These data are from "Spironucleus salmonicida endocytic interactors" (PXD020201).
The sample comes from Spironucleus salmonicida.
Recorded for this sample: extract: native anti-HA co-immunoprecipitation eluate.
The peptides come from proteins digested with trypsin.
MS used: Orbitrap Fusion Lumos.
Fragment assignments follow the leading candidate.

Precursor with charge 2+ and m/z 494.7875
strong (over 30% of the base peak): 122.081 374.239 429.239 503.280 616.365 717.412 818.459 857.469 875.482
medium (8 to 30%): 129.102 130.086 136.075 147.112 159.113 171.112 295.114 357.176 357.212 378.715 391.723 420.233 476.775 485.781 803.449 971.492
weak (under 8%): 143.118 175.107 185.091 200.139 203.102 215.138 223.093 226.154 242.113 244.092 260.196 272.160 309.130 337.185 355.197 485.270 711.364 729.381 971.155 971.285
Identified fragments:
y1 +K: 147.112
y2 +L: 260.196
y3 +N: 374.239
y4 +E: 503.280
y5 +L: 616.365
y6 +T: 717.412
y7 +T: 818.459
y8 +G: 875.482
b2 +LG: 171.112
b3 +T: 272.160
b7: 729.381
y1-H2O: 129.102
y1-NH3: 130.086
y3-NH3: 357.212
y4-H2O: 485.270
y8-H2O: 857.469
y8-H2O^2+: 429.239
b4-H2O: 355.197
b7-H2O: 711.364
a2: 143.118
p-H2O^2+: 485.781
internal TT-CO: 175.107
internal TT-H2O: 185.091
internal TT: 203.102
internal TL: 215.138
internal EN: 244.092
internal LEN: 357.176
Best hit: LGTTLENLK
Reliability: very high
Molecular formula: C43H77N11O15; Calculated monoisotopic mass: 987.5601 Da; Bond coverage: 8 of 8; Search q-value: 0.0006